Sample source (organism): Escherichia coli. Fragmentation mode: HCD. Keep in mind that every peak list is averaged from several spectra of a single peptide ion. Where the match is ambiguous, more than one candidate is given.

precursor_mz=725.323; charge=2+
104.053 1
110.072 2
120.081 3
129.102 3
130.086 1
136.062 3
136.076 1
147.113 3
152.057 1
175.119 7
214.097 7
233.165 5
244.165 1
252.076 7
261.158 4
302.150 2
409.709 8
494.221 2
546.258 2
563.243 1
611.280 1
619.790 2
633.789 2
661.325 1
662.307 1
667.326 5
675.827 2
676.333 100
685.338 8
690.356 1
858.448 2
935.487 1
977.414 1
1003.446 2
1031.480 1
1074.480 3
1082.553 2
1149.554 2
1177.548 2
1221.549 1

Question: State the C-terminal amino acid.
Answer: R (arginine).

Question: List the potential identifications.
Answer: IFASDRVS[Phospho]GMMR (confidence 99%)

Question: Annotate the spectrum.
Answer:
676.333,precursor-H3PO4^2
409.709,y7-H3PO4^2
175.119,y1
233.165,a2
261.158,b2
120.081,imm. F
494.221,y4
619.790,y11-H3PO4^2
858.448,b8-H3PO4
1177.548,b11-H3PO4
546.258,y10-H3PO4^2
104.053,imm. M
690.356,b6
662.307,y6-H3PO4
563.243,y5-H3PO4

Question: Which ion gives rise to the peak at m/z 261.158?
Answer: m/z 261.158 is due to b2, that is, the first 2 residues (IF), charge 1+.

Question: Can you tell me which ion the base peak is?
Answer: The m/z 676.333 peak is precursor-H3PO4^2, meaning the whole peptide after loss of phosphoric acid.